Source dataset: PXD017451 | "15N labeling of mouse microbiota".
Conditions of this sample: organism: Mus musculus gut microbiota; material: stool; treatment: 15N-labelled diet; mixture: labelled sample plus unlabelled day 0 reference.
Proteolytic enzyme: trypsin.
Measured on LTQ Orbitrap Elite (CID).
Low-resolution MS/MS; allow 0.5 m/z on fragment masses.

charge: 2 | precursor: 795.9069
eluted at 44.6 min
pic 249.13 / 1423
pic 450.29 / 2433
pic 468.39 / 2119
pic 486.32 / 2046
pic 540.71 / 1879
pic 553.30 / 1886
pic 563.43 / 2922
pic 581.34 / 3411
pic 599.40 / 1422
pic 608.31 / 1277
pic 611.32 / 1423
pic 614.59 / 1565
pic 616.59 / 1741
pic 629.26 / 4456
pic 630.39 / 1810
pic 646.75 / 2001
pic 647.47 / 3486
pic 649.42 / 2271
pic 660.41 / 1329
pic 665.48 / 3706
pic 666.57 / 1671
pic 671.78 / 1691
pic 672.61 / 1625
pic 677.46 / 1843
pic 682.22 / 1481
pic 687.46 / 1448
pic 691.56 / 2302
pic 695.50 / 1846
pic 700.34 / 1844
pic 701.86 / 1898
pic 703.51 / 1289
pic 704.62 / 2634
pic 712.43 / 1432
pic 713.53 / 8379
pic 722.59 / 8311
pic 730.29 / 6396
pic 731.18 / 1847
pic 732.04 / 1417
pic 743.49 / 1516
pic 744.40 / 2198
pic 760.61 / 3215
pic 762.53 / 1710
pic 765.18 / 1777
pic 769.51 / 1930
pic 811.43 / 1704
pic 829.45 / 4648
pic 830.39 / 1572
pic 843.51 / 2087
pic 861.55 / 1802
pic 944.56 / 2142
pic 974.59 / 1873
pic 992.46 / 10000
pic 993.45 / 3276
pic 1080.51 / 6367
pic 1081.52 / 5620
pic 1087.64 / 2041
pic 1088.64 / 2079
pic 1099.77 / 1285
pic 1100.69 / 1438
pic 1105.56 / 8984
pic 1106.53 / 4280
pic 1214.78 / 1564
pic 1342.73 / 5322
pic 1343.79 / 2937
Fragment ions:
ion	m/z
y2+	249.13
y5+	629.26
y6+	730.29
y7+	829.45
y8+	992.46
y9+	1105.56
y9++	553.30
y11++	660.41
b5+	486.32
b6+	599.40
b7+	762.53
b8+	861.55
b10+	1099.77
b11+	1214.78
b12+	1342.73
b13++	722.59
y7-H2O+	811.43
b5-H2O+	468.39
b6-H2O+	581.34
b7-H2O+	744.40
b8-H2O+	843.51
b9-H2O+	944.56
y5+ isotope	630.39
y6+ isotope	731.18
y7+ isotope	830.39
y8+ isotope	993.45
y9+ isotope	1106.53
b12+ isotope	1343.79
Leading candidate: LGTTIIYVTHDQTE (very strong, 99%)
Formula: C70H111N17O25; Precursor error: +3.5 ppm; Matched intensity: 52%; Bonds covered: 10 of 13; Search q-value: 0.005; Measured neutral mass: 1589.799 Da; Residues the ladder does not order: L1-T3, T4-I5